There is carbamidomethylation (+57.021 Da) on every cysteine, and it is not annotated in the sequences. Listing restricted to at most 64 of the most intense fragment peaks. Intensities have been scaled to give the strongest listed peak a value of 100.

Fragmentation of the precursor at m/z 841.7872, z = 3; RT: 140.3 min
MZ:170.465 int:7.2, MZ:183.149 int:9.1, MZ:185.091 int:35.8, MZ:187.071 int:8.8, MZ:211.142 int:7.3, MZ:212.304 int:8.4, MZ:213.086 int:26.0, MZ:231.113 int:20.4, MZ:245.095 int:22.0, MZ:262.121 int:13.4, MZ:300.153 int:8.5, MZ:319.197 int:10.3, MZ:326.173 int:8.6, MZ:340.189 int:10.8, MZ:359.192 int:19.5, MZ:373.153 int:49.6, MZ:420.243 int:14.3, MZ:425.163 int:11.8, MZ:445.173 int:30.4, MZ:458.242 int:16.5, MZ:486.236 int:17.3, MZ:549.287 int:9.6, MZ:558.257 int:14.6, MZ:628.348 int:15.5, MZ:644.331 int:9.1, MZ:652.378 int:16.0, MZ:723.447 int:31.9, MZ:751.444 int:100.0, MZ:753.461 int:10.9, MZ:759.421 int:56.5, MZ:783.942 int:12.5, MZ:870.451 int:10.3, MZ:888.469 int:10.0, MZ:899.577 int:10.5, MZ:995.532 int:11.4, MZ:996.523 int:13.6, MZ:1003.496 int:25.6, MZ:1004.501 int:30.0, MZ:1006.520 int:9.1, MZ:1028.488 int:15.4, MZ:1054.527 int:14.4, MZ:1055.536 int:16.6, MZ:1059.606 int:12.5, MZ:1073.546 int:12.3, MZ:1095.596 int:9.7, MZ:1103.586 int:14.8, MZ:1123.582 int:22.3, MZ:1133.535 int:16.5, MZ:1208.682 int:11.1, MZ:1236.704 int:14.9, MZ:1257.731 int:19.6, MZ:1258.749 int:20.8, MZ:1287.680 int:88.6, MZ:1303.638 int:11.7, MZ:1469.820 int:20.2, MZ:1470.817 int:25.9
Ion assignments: [(1103.586, "y9"), (1287.680, "y11"), (652.378, "b6"), (751.444, "b7"), (995.532, "b9"), (1123.582, "b10"), (723.447, "a7"), (1095.596, "a10"), (326.173, "int(PEV)"), (373.153, "int(PM(+15.99)Q)"), (486.236, "int(PM(+15.99)QI)")]
Top candidate: DRIPGIVPM(+15.99)QIPSPEVFEELIK (90%)
Modified residues: oxidation on M9
Elemental formula: C115H187N27O34S
Calculated mass: 2522.3454 Da
Precursor mass error: -2.2 ppm
Explained intensity: 34%
Cleavages seen: 6 of 21
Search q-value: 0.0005
Protein: Retinol-binding protein 3 (RBP3, P10745)
Measured neutral mass: 2522.340 Da
Order taken from the database: D1-I6, P8-M9, P12-S13, P14-K22

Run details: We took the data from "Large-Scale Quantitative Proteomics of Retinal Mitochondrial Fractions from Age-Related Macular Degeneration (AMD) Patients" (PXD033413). Biological source: Homo sapiens. Cleavage enzyme: trypsin. Run on Orbitrap Fusion Lumos.